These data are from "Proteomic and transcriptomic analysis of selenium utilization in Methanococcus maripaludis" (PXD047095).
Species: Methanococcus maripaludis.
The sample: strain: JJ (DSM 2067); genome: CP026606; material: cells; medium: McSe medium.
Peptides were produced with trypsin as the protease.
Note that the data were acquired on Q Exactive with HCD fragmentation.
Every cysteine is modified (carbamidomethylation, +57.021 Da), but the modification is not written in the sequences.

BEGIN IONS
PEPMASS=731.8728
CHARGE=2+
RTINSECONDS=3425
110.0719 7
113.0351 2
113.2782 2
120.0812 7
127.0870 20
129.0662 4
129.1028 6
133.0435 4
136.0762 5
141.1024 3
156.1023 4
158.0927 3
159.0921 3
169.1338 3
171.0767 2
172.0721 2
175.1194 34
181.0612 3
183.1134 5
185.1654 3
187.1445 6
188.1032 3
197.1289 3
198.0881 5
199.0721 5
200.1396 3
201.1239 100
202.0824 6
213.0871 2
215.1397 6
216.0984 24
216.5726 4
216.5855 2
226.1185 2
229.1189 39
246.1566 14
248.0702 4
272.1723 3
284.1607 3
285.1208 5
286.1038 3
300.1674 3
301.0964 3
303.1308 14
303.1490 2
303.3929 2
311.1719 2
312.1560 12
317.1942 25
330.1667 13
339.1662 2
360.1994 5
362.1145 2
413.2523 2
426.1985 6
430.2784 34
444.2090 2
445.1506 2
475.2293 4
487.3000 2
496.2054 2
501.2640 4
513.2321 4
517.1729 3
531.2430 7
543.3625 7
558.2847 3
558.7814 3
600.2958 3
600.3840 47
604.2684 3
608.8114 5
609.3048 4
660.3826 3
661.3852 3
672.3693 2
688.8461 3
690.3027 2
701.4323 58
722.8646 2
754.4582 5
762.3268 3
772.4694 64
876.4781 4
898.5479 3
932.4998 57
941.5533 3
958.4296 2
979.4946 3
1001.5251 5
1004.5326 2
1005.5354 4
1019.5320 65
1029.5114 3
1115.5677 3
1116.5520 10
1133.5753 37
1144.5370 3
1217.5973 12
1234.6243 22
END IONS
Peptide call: DITNSCATGILAAR
Confidence in the match: 99%
Elemental formula: C59H103N19O22S; Error: +4.4 ppm; Bonds covered: 12 of 13; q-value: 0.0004; Neutral mass: 1461.731 Da
Peak labels: 133.0435 C(cam) immonium, 158.0927 y1-NH3+, 175.1194 y1+, 187.1445 internal IT-CO, 188.1032 internal TN-CO, 197.1289 internal IT-H2O, 198.0881 internal TN-H2O, 201.1239 a2+, 202.0824 internal NS, 215.1397 internal IT, 216.0984 internal TN, 229.1189 b2+, 246.1566 y2+, 248.0702 internal SC, 285.1208 internal TNS-H2O, 300.1674 y3-NH3+, 303.1308 internal TNS, 312.1560 b3-H2O+, 317.1942 y3+, 330.1667 b3+, 362.1145 internal NSC, 413.2523 y4-NH3+, 426.1985 b4-H2O+, 430.2784 y4+, 444.2090 b4+, 501.2640 y10-H2O++, 513.2321 b5-H2O+, 531.2430 b5+, 543.3625 y5+, 558.2847 y11-H2O++, 558.7814 y11-NH3++, 600.3840 y6+, 608.8114 y12-H2O++, 609.3048 y12-NH3++, 701.4323 y7+, 722.8646 precursor-H2O++, 754.4582 y8-H2O+, 772.4694 y8+, 932.4998 y9+, 1001.5251 y10-H2O+, 1019.5320 y10+, 1115.5677 y11-H2O+, 1116.5520 y11-NH3+, 1133.5753 y11+, 1234.6243 y12+